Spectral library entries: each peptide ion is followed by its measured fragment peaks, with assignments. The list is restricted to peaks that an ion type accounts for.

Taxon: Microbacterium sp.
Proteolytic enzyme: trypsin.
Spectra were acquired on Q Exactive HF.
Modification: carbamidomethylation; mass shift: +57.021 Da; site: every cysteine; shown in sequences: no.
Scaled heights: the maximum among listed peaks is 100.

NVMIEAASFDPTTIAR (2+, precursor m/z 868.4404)
(173.093 1%) "int(EA-CO)"
(175.119 7%) "y1+"
(186.124 52%) "a2+"
(201.087 1%) "int(EA)"
(214.119 71%) "b2+"
(217.137 17%) "int(MI-CO)"
(231.117 2%) "int(VM)"
(243.135 5%) "int(IE)"
(245.132 10%) "int(MI)"
(246.157 9%) "y2+"
(314.172 3%) "int(IEA)"
(317.164 6%) "a3+"
(327.147 2%) "b3-H2O+"
(345.159 53%) "b3+"
(374.174 9%) "int(MIE)"
(430.250 2%) "a4+"
(445.212 2%) "int(MIEA)"
(458.241 8%) "b4+"
(460.286 1%) "y4+"
(587.284 6%) "b5+"
(658.391 100%) "y6+"
(729.358 2%) "b7+"
(773.418 17%) "y7+"
(920.485 21%) "y8+"
(1007.518 45%) "y9+"
(1078.553 39%) "y10+"
(1149.592 38%) "y11+"
(1260.625 7%) "y12-H2O+"
(1278.636 48%) "y12+"
(1391.721 25%) "y13+"
(1522.754 10%) "y14+"
ID confidence: 99%

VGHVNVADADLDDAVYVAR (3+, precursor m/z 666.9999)
(143.118 6%) "int(VA-CO)"
(158.093 7%) "y1-NH3+"
(159.076 13%) "int(AD-CO)"
(171.113 6%) "int(VA)"
(175.119 47%) "y1+"
(187.071 29%) "int(AD)"
(214.119 5%) "int(VN)"
(231.061 8%) "int(DD)"
(235.144 10%) "int(VY-CO)"
(246.156 19%) "y2+"
(263.139 9%) "int(VY)"
(286.140 7%) "int(VAD)"
(294.155 30%) "b3+"
(300.156 14%) "int(ADL)"
(302.098 24%) "int(DAD)"
(328.198 3%) "y3-NH3+"
(344.145 18%) "int(DLD)"
(345.224 28%) "y3+"
(365.229 3%) "a4+"
(373.136 7%) "int(ADAD)"
(393.225 17%) "b4+"
(408.198 6%) "int(GHVN)"
(415.182 6%) "int(DADL)"
(490.243 7%) "b5-NH3+"
(491.256 5%) "y4-NH3+"
(507.267 21%) "b5+"
(508.287 100%) "y4+"
(589.308 6%) "b6-NH3+"
(606.335 30%) "b6+"
(607.354 61%) "y5+"
(677.376 18%) "b7+"
(678.390 45%) "y6+"
(792.399 25%) "b8+"
(793.416 54%) "y7+"
(863.444 10%) "b9+"
(908.445 66%) "y8+"
(978.463 53%) "b10+"
(1021.531 11%) "y9+"
(1136.556 7%) "y10+"
ID confidence: 99%